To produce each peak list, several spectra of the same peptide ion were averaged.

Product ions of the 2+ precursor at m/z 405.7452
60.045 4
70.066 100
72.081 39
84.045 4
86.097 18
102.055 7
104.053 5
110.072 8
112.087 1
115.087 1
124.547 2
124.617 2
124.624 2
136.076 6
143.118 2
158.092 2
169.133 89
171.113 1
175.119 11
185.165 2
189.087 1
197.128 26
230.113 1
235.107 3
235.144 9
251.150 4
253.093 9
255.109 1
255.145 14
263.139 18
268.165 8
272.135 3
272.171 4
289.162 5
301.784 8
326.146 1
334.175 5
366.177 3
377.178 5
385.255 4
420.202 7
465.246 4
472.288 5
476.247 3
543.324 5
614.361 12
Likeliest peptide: PVAASLPR
Confidence in the match: 99%
Close rivals: none
From protein: Protein TraV (traV, P41069)
Position in protein: 57-64
Organism: Escherichia coli
Annotation:
60.045  imm S
70.066  imm P
72.081  imm V
86.097  imm L/I
112.087  imm R-NH3
143.118  internal VA-CO
158.092  y1-NH3
169.133  a2
171.113  internal VA
175.119  y1
197.128  b2
230.113  internal AAS
255.145  y2-NH3
268.165  b3
272.171  y2
385.255  y3
472.288  y4
543.324  y5
614.361  y6

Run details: The sample was prepared from Escherichia coli. Acquired with HCD fragmentation.